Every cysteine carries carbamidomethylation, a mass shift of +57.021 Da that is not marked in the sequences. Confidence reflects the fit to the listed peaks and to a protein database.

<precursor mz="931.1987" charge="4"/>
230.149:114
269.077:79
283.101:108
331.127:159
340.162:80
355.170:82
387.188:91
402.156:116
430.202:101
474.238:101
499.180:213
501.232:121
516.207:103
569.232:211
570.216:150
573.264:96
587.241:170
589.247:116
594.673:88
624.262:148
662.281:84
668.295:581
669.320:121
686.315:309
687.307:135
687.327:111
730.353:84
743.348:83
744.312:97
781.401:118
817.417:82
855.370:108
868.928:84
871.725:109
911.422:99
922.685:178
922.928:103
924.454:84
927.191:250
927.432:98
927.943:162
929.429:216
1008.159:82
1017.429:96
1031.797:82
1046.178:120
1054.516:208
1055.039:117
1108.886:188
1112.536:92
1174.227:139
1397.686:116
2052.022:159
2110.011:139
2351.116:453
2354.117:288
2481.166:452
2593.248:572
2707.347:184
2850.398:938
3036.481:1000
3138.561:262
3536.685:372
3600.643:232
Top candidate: GQNTDAVWGSILENEGSVQHLDFLSQDEKDVYK [fairly confident, 85%]
Mass error: +3.0 ppm
Explained intensity: 57%
Bonds covered: 11 of 32
Precursor neutral mass: 3720.766 Da
Residues whose order the peaks leave open: G1-Q2, N3-D5, S10-I11, L12-E15, G16-Q19, H20-D22, F23-D27, E28-K33
Fragment ions: 781.40 = y_6 | 868.93 = y_14^2+ | 1054.52 = y_18^2+ | 2593.25 = y_22 | 2850.40 = y_25 +GSI | 3036.48 = y_26 +W | 3536.69 = y_31 | 516.21 = b_5 | 587.24 = b_6 +A | 686.32 = b_7 +V | 929.43 = b_9 +WG | 2351.12 = b_22 | 924.45 = y_15-NH3^2+ | 283.10 = b_3-NH3 | 499.18 = b_5-NH3 | 569.23 = b_6-H2O | 570.22 = b_6-NH3 | 668.30 = b_7-H2O | 855.37 = b_8-NH3 | 2481.17 = b_23-NH3 | 331.13 = int. NTD | 387.19 = int. TDAV | 501.23 = int. QDEK

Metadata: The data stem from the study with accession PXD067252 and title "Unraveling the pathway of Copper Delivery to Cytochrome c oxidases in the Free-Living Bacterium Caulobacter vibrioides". Organism(s): Caulobacter vibrioides NA1000. The sample: strain: NA1000; material: whole cells. Proteins were cut into peptides with trypsin. Instrument used: timsTOF Pro.